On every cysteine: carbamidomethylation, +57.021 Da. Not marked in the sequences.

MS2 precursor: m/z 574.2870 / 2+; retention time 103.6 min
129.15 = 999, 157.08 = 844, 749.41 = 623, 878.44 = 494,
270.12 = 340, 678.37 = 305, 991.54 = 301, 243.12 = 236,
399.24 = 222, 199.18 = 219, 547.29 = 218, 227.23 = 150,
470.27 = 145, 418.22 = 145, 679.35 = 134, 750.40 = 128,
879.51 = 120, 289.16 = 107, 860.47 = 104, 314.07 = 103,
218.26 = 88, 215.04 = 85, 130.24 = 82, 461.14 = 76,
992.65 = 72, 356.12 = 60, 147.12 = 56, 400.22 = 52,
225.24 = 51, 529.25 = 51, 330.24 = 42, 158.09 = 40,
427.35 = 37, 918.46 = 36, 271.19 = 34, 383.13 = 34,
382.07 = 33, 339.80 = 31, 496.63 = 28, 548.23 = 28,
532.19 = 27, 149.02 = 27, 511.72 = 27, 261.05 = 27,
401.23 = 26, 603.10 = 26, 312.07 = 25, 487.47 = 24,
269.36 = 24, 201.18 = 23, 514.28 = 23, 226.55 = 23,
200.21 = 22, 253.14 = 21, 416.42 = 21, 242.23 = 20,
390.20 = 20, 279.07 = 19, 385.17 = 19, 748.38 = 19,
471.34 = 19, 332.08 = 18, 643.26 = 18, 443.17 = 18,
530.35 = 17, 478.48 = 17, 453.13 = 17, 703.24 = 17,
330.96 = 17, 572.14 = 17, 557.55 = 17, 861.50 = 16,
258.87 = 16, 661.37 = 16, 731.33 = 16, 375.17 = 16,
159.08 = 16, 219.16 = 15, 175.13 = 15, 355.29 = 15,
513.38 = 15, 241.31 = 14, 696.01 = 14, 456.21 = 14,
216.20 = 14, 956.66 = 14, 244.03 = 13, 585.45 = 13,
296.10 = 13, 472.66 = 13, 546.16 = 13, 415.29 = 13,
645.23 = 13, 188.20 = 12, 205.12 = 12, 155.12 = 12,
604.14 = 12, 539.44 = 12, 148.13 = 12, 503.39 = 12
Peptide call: [Carbamyl]-ILEAMEEAAK
Confidence: strong
Calculated monoisotopic mass: 1146.5591 Da
Precursor mass error: +0.3 ppm
Intensity explained: 71%
Bond coverage: 9 of 9
Observed mass: 1146.559 Da
Identified fragments:
- 129.15: a1
- 147.12: y1
- 157.08: b1
- 201.18: y2-NH3
- 218.26: y2
- 253.14: b2-NH3
- 270.12: b2
- 289.16: y3
- 339.80: y6++
- 399.24: b3
- 418.22: y4
- 470.27: b4
- 471.34: b4 13C
- 529.25: y5-H2O
- 530.35: y5-H2O 13C
- 547.29: y5
- 548.23: y5 13C
- 678.37: y6
- 679.35: y6 13C
- 749.41: y7
- 750.40: y7 13C
- 860.47: y8-H2O
- 861.50: y8-H2O 13C
- 878.44: y8
- 879.51: y8 13C
- 991.54: y9
- 992.65: y9 13C

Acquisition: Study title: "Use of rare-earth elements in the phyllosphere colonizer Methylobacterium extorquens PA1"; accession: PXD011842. Biological source: Methylorubrum extorquens PA1. Conditions of this sample: strain: PA1; material: bacterial cells. Enzymatic digestion was performed using trypsin. Acquisition: HCD on Orbitrap Fusion. Fragment tolerance: 0.5 m/z.